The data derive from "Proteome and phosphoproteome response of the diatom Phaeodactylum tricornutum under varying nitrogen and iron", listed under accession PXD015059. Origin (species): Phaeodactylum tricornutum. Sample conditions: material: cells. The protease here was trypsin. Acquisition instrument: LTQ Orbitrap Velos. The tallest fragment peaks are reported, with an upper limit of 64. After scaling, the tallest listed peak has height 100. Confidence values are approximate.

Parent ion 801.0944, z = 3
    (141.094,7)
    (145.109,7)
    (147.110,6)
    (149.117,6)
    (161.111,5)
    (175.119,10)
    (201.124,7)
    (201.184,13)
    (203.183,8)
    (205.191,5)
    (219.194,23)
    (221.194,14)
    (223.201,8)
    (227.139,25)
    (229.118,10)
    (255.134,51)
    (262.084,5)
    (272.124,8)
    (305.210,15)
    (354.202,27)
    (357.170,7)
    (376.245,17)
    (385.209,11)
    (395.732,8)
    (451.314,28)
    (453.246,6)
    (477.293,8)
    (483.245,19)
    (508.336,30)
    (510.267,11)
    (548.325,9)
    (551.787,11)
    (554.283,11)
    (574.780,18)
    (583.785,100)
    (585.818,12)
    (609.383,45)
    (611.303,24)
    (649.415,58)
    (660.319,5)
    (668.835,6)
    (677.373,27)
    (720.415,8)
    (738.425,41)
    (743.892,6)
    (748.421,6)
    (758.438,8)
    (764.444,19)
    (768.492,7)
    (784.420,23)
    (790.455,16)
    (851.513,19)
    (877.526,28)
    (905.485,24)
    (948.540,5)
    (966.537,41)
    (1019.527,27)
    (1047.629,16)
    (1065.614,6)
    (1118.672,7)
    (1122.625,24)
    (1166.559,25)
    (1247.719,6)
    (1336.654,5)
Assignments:
| m/z | ion |
|---|---|
| 272.124 | int(GVD) |
| 305.210 | intact tag |
| 376.245 | b1+ |
| 451.314 | y1+ |
| 477.293 | b2+ |
| 508.336 | y2+ |
| 548.325 | b3+ |
| 609.383 | y3+ |
| 677.373 | b4+ |
| 720.415 | y4-H2O+ |
| 738.425 | y4+ |
| 790.455 | b5+ |
| 851.513 | y5+ |
| 905.485 | b6+ |
| 948.540 | y6-H2O+ |
| 966.537 | y6+ |
| 1019.527 | b7+ |
| 1065.614 | y7+ |
| 1122.625 | y8+ |
| 1166.559 | b8+ |
| 1336.654 | b10+ |
Call: (itraq8)-ATAELDNM(ox)LGVDIETGK(itraq8)
Confidence: secure
Modified residues: an iTRAQ 8-plex tag on the N-terminus, oxidation on M8 and an iTRAQ 8-plex tag on K17 | Elemental formula: C88[13C]14H173N25[15N]2O36S | Calculated monoisotopic mass: 2400.2668 Da | Matched intensity: 39% | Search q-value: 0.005 | Species: Phaeodactylum tricornutum | Termini: one end was not made by the enzyme